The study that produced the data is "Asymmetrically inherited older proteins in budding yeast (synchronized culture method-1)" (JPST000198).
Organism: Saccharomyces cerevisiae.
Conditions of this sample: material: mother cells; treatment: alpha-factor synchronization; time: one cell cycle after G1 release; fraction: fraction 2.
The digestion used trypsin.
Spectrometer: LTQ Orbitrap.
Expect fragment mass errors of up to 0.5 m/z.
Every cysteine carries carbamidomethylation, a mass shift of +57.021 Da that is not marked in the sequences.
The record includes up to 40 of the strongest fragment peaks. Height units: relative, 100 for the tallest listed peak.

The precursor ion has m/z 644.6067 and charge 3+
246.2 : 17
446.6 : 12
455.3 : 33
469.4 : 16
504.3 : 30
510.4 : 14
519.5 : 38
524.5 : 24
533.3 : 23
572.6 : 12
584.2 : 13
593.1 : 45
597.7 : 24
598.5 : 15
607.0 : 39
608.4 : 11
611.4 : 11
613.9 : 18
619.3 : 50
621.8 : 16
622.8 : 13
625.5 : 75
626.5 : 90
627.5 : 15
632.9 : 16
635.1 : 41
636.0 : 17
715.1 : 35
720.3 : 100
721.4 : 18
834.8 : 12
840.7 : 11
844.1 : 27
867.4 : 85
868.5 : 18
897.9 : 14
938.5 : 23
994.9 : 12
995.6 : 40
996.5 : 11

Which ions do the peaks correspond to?
246.2 y2 +AR, 504.3 y4 +EE, 619.3 y5 +D, 720.3 y6 +T, 867.4 y7 +F, 938.5 y8 +A, 995.6 y9 +G, 840.7 y14^2, 897.9 y15^2 +D, 611.4 b5, 469.4 b7^2 +YY, 533.3 b9^2 +GA, 607.0 b10^2 +F, 715.1 b12^2 +TD, 844.1 b14^2 +EE, 524.5 b9-18^2, 721.4 y6 13C, 868.5 y7 13C, 996.5 y9 13C

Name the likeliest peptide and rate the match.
{"HDDKDYYGAFTDEEAR": "secure"}